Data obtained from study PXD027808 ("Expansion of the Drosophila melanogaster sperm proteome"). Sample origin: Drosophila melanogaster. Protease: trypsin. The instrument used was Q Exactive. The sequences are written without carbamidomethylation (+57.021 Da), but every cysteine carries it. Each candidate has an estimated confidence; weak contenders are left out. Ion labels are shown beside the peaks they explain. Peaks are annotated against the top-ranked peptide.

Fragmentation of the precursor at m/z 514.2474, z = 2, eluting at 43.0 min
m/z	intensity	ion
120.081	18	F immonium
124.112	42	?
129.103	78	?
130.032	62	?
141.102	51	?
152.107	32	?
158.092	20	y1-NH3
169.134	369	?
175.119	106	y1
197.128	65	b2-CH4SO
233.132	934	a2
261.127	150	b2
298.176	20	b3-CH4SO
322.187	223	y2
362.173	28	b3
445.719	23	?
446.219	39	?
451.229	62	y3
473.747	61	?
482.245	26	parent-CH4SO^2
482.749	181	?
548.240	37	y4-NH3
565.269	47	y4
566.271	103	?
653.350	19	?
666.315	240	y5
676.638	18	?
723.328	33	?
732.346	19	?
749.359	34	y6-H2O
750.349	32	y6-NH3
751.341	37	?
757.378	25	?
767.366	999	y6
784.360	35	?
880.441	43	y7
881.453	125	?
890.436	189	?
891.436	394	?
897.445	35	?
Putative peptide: M[+15.9949]ITTNEFR, 99%
Mods: oxidation on M1; Formula: C43H70N12O15S; Calculated monoisotopic mass: 1026.4804 Da; Precursor error: -0.2 ppm; Intensity explained: 61%; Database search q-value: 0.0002; Source protein: Male fertility factor kl5 (kl-5, Q5LJN5); Location: 36-43; Order not fixed by the main ion series: none